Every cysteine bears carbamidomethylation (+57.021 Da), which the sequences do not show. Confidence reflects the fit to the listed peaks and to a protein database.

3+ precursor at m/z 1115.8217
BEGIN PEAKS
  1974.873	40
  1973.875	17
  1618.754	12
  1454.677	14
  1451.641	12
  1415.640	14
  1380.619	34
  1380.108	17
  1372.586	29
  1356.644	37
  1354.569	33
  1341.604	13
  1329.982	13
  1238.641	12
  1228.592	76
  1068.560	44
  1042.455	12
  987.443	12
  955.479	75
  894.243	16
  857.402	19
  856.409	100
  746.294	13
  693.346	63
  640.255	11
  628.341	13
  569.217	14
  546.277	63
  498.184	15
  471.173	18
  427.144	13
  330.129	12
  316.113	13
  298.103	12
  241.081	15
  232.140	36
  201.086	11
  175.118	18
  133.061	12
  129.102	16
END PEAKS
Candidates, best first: {"EGEEAAAEAEEKQPEEDFQCIVYFWQGR": "99%"}
Mass error: -4.0 ppm; Intensity explained: 75%; Backbone bonds with an ion: 13 of 27; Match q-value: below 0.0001; Source protein: Protein flightless-1 homolog (Flii, Q9JJ28); Location: 965-992; Measured neutral mass: 3344.443 Da
Marked peaks: 175.118 y(1) | 232.140 y(2) | 546.277 y(4) | 693.346 y(5) | 856.409 y(6) | 955.479 y(7) | 1068.560 y(8) | 1228.592 y(9) | 1356.644 y(10) | 1618.754 y(12) | 1973.875 y(15) | 987.443 y(15)²⁺ | 1415.640 y(23)²⁺ | 316.113 b(3) | 1372.586 b(13) | 298.103 b(3)-H2O | 427.144 b(4)-H2O | 498.184 b(5)-H2O | 569.217 b(6)-H2O | 640.255 b(7)-H2O | 1354.569 b(13)-H2O | 201.086 int EA | 330.129 int EEA | 471.173 int PEED | 746.294 int PEEDFQ

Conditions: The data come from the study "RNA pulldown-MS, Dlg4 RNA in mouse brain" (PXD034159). This one is from Mus musculus. The sample: material: brain lysate; extract: RNA pulldown eluate (biotin elution). Protein digestion was performed with trypsin. The measurements were made on Q Exactive HF.